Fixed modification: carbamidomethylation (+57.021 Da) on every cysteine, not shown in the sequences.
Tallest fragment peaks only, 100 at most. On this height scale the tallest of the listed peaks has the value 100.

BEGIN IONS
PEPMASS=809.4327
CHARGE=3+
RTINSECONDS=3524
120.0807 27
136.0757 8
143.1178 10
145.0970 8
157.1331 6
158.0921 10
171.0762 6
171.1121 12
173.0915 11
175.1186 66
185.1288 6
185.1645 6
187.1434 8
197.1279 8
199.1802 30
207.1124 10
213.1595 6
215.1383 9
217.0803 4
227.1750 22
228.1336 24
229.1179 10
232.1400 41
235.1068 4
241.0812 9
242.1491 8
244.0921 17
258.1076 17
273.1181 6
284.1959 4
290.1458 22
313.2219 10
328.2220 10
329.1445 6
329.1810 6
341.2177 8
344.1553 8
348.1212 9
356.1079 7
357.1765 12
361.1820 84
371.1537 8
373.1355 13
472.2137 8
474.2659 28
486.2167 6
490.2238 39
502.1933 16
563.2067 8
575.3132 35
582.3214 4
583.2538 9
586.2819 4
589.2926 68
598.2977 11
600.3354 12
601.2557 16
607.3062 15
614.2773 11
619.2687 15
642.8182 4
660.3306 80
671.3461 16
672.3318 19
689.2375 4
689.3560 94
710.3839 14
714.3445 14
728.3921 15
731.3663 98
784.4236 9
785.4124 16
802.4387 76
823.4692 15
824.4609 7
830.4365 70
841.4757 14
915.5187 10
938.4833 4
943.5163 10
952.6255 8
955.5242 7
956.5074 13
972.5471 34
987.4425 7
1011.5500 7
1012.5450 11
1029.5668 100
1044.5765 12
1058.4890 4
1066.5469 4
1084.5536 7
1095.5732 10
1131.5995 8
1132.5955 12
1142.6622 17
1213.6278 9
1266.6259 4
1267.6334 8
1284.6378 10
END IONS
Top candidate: LLTSGQGALDQEALGGLLNTLADR
Estimated probability: 99%
Elemental formula: C103H176N30O37
Explained intensity: 57%
Backbone bonds with an ion: 18 of 23
From protein: Zinc transporter ZIP4 (SLC39A4, Q6P5W5)
Residues: 31-54
Protein's organism: Homo sapiens
Measured neutral mass: 2425.276 Da
Ions assigned: 143.1178 [LG-CO internal] | 157.1331 [AL-CO internal] | 158.0921 [y1-NH3] | 171.1121 [LG internal] | 175.1186 [y1] | 185.1288 [AL internal] | 187.1434 [LT-CO internal] | 197.1279 [LT-H2O internal] | 199.1802 [a2] | 215.1383 [LT internal] | 227.1750 [b2] | 228.1336 [LN internal] | 229.1179 [LD internal] | 242.1491 [GAL internal] | 244.0921 [DQ internal] | 258.1076 [QE internal] | 273.1181 [y2-NH3] | 284.1959 [GLL internal] | 290.1458 [y2] | 328.2220 [b3] | 329.1445 [QEA internal] | 329.1810 [LNT internal] | 341.2177 [LLN internal] | 344.1553 [y3-NH3] | 357.1765 [LDQ internal] | 361.1820 [y3] | 373.1355 [DQE internal] | 474.2659 [y4] | 486.2167 [LDQE internal] | 575.3132 [y5] | 582.3214 [b6-H2O] | 600.3354 [b6] | 671.3461 [y6-H2O] | 672.3318 [y6-NH3] | 689.3560 [y6] | 710.3839 [b8-H2O] | 728.3921 [b8] | 784.4236 [y7-H2O] | 785.4124 [y7-NH3] | 802.4387 [y7] | 823.4692 [b9-H2O] | 841.4757 [b9] | 915.5187 [y8] | 938.4833 [b10-H2O] | 955.5242 [y9-NH3] | 956.5074 [b10] | 972.5471 [y9] | 1011.5500 [y10-H2O] | 1012.5450 [y10-NH3] | 1029.5668 [y10] | 1066.5469 [b11-H2O] | 1084.5536 [b11] | 1266.6259 [b13-H2O] | 1284.6378 [b13]

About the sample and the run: Taxon: Homo sapiens. The peptide ions were fragmented by HCD.